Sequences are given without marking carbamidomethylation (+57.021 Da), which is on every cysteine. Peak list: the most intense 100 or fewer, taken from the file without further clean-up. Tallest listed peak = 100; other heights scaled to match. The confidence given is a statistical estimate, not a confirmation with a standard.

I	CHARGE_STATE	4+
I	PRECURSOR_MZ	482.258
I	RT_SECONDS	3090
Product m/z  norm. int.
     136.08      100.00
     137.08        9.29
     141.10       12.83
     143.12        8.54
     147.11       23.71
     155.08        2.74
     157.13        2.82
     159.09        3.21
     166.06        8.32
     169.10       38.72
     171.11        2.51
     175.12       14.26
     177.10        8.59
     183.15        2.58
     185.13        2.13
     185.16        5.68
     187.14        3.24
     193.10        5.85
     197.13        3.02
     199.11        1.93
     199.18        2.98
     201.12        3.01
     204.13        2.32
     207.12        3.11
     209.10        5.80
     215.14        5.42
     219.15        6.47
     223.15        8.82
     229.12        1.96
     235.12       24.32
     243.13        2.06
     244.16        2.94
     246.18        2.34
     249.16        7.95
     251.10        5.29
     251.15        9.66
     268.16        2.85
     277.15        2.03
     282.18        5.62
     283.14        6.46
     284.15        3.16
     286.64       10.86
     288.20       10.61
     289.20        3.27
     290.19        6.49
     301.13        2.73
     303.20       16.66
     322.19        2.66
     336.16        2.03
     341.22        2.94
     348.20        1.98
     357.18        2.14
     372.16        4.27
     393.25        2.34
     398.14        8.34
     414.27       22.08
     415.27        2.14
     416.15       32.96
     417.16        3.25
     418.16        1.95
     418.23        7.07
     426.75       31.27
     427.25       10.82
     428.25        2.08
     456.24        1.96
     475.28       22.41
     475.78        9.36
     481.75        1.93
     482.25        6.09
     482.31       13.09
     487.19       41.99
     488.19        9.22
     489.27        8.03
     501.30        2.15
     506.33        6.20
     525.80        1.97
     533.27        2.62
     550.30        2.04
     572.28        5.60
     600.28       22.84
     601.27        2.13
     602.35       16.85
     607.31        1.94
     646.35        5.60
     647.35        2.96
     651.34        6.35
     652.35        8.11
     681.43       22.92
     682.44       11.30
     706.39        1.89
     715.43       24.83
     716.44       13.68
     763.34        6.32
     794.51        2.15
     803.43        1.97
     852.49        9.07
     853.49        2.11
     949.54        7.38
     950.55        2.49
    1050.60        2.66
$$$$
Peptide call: DYHAIYLTPHILADGVK
Confidence in the match: secure, 99%
Formula: C90H136N22O25
Calculated monoisotopic mass: 1925.0047 Da
Explained intensity: 63%
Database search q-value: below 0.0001
From protein: PSMD12/CSN4-like N-terminal domain-containing protein (PTTT1_LOCUS3991, A0A8J9WZU0)
Location: 93-109
Taxon: Phaeodactylum tricornutum
Precursor neutral mass: 1925.003 Da
Residues the ladder does not order: D1-H3, A13-D14
Peak identities: 136.08 imm. Y, 137.08 imm. Y M+1, 147.11 y1, 157.13 internal AI-CO, 171.11 internal TP-CO, 185.13 internal AI, 187.14 internal LT-CO, 197.13 internal LT-H2O, 199.11 internal TP, 207.12 internal PH-CO, 209.10 internal HA, 215.14 internal LT, 223.15 internal HI-CO, 235.12 internal PH, 246.18 y2, 249.16 internal IY-CO, 251.10 a2, 251.15 internal HI, 277.15 internal IY, 301.13 internal YH, 303.20 y3, 322.19 internal HAI, 336.16 internal TPH, 357.18 internal LADG, 398.14 b3-H2O, 416.15 b3, 417.16 b3 M+1, 418.16 b3 M+2, 426.75 y8^2, 427.25 y8^2 M+1, 475.28 y9^2, 475.78 y9^2 M+1, 487.19 b4, 488.19 b4 M+1, 489.27 y5, 525.80 y10^2, 572.28 a5, 600.28 b5, 602.35 y6, 647.35 internal PHILAD, 715.43 y7, 716.44 y7 M+1, 763.34 b6, 852.49 y8, 853.49 y8 M+1, 949.54 y9, 950.55 y9 M+1, 1050.60 y10

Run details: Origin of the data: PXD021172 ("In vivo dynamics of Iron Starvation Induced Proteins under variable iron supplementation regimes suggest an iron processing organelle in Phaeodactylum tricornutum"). The analysed material came from Phaeodactylum tricornutum. Digestion enzyme: trypsin. Instrument of acquisition: Q Exactive Plus.